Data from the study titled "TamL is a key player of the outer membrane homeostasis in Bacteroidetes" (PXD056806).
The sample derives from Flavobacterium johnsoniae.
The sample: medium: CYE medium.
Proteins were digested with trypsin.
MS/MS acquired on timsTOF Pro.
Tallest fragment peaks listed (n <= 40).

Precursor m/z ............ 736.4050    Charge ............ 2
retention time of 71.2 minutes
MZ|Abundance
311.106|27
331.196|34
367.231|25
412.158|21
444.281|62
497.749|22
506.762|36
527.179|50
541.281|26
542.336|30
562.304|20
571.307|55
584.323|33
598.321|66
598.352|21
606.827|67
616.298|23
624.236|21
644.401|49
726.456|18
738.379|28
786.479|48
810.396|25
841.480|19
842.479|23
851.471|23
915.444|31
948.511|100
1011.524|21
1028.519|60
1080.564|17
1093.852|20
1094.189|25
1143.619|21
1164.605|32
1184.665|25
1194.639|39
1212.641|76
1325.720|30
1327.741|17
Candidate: ELEDKVNSLLAIQ - 0.99
Molecular formula: C64H110N16O23 | Calculated mass: 1470.7930 Da | Precursor error: +1.7 ppm | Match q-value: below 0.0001 | Measured neutral mass: 1470.795 Da
Assigned peaks:
  331.196 y3
  444.281 y4
  562.304 b10-H2O++
  571.307 b10++
  598.321 b11-NH3++
  606.827 b11++
  644.401 y6
  810.396 b7-H2O
  915.444 b8
  1028.519 b9
  1194.639 b11-H2O
  1212.641 b11
  1325.720 b12